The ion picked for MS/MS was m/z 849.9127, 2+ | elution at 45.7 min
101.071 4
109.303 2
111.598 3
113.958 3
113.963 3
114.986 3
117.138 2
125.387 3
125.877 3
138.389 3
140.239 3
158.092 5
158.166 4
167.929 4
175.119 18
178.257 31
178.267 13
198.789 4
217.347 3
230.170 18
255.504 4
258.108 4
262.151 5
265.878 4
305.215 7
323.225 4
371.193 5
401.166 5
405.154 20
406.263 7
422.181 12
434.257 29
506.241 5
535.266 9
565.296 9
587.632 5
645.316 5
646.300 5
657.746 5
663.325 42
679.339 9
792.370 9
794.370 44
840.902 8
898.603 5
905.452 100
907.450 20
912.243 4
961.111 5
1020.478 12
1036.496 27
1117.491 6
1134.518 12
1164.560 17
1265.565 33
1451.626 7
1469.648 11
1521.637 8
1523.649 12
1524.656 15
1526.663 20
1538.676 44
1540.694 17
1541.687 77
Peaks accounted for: 175.119 y1 | 262.151 y2 | 422.181 y3 | 535.266 y4 | 663.325 y5 | 792.370 y6 | 905.452 y7 | 1020.478 y8 | 1134.518 y9 | 1265.565 y10 | 434.257 b1 | 565.296 b2 | 679.339 b3 | 794.370 b4 | 907.450 b5 | 1036.496 b6 | 1164.560 b7 | 158.092 y1-NH3 | 405.154 y3-NH3 | 645.316 y5-H2O | 646.300 y5-NH3 | 1117.491 y9-NH3 | 406.263 a1 | 840.902 precursor-H2O^2 | 258.108 int EQ | 371.193 int IEQ | 101.071 imm. Q | 305.215 intact tag
Assignment: (+304.21)-EMNDIEQIC(+57.02)SR
Certainty: 99%
Calculated mass: 1697.8037 Da
Error: +4.2 ppm
Bonds covered: 10 of 10
From protein: Xaa-Pro aminopeptidase 3 (Xpnpep3, B7ZMP1)

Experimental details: The sample analysed here came from Mus musculus. Sample details: material: heart. The sample was digested using trypsin. How were the spectra acquired? On Orbitrap Fusion Lumos, using HCD.